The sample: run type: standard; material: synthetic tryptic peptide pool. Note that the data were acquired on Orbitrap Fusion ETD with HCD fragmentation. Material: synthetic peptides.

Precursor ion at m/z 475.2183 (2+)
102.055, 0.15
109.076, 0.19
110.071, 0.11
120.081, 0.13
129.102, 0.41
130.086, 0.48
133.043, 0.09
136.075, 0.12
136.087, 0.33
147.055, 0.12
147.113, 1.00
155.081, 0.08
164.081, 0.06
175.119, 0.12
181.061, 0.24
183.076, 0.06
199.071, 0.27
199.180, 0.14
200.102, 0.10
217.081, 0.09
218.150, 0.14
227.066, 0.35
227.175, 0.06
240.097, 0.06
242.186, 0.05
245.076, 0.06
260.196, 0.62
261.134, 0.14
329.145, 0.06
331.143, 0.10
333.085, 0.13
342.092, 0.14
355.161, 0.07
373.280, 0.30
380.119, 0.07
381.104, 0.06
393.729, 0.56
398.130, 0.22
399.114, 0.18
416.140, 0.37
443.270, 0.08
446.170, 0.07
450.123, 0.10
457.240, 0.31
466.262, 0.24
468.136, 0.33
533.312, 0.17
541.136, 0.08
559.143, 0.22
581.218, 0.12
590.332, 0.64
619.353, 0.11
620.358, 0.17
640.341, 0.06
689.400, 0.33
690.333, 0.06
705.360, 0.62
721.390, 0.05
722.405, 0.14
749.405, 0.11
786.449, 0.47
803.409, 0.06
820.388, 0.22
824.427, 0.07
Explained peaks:
ion	m/z
y1	147.11
y2	260.20
y3	373.28
y4	533.31
y5	590.33
y6	705.36
y7	820.39
b2	245.08
y1-H2O	129.10
y1-NH3	130.09
y2-H2O	242.19
b2-H2O	227.07
b3-H2O	342.09
b4-H2O	399.11
b5-H2O	559.14
a1	102.06
a2	217.08
int. LL-CO	199.18
int. LL	227.18
int. GC(+57.02)L	331.14
int. DGC(+57.02)	333.09
int. DGC(+57.02)L	446.17
Imm-C(cam)	133.04
Rank 1: EDDGC(+57.02)LLK (prob. 0.99)
Modified residues: carbamidomethylation on C5 | Chemical formula: C38H64N10O16S | Calculated mass: 948.4222 Da | Precursor error: -0.2 ppm | Matched intensity: 49% | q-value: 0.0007 | Order not shown by the fragments: none